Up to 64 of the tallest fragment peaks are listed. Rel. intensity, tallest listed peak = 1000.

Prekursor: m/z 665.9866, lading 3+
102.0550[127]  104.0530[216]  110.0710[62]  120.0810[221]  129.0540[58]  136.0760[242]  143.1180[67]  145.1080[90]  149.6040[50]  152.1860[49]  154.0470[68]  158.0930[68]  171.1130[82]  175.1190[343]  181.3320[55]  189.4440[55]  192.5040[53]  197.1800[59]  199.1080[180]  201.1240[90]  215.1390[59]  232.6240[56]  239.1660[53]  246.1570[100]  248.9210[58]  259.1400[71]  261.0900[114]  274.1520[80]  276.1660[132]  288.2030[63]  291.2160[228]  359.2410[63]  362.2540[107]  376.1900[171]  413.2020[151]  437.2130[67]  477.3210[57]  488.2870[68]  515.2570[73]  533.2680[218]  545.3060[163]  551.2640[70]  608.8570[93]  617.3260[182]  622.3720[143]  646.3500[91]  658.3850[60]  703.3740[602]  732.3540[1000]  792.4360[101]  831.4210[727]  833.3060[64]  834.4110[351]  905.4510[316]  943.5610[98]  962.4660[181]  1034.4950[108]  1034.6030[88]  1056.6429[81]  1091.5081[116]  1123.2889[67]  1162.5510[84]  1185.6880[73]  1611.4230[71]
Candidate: (itraq4)-TLEEDVMEAMGIQETR - very high, 99%
Modifications: an iTRAQ 4-plex tag on the N-terminus
Formula: C79[13C]3H138N21[15N]O31S2
Calculated mass: 1994.9411 Da
Mass error: -1.6 ppm
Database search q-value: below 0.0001
Source protein: Large ribosomal subunit protein uL24m (Mrpl24, Q9CQ06)
Position in protein: 193-208
Organism: Mus musculus
Residues whose order the peaks leave open: Q13-E14
Matched peaks:
732.3540 b_5
831.4210 b_6
703.3740 y_6
834.4110 y_7
175.1190 y_1
905.4510 y_8
533.2680 y_4
104.0530 immonium M
617.3260 b_4
962.4660 b_7
276.1660 y_2
102.0550 immonium E
1091.5081 b_8
261.0900 int ME
1034.4950 y_9
246.1570 b_1
646.3500 y_5
145.1080 intact tag
1162.5510 b_9
171.1130 int GI
515.2570 y_4-H2O
259.1400 y_2-NH3
488.2870 b_3
158.0930 y_1-NH3
143.1180 int GI-CO
359.2410 b_2

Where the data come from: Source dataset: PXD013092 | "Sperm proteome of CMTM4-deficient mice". Sample source (organism): Mus musculus. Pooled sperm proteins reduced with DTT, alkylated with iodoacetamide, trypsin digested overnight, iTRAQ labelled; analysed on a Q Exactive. Conditions of this sample: material: sperm; itraq mix: Cmtm4 knockout and wild type. Digestion was done with trypsin. For these measurements the instrument was Q Exactive.